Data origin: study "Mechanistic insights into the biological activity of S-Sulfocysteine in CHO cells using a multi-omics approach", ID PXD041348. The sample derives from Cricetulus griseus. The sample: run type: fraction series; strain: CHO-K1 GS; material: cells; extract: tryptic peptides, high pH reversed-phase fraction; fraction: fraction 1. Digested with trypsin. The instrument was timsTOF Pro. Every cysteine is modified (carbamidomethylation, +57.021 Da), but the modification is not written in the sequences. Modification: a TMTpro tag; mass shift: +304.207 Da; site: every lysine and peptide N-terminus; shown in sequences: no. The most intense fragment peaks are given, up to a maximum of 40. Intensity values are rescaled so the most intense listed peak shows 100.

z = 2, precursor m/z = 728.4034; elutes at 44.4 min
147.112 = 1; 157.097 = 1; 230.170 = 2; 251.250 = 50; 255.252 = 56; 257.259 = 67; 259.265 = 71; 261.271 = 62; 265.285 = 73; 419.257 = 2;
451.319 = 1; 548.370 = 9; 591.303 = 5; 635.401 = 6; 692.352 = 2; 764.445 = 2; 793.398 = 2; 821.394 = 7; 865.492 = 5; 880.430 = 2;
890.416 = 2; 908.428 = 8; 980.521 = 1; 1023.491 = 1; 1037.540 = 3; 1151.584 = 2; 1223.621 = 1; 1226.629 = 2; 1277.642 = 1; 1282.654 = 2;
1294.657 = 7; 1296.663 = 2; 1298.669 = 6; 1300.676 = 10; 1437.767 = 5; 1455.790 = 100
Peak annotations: b1 (419.257); y1 (451.319); y2 (548.370); b3 (591.303); y3 (635.401); b4 (692.352); y4 (764.445); a5 (793.398); b5 (821.394); y5 (865.492); a6 (880.430); b6-H2O (890.416); b6 (908.428); y6 (980.521); y7 (1037.540); parent (1455.790)
Candidate peptides:
1. NGDTESPK - 90%
Mods: only the fixed ones | Chemical formula: C49[13C]14H104N12[15N]4O22 | Theoretical neutral mass: 1454.7862 Da | Matched intensity: 27%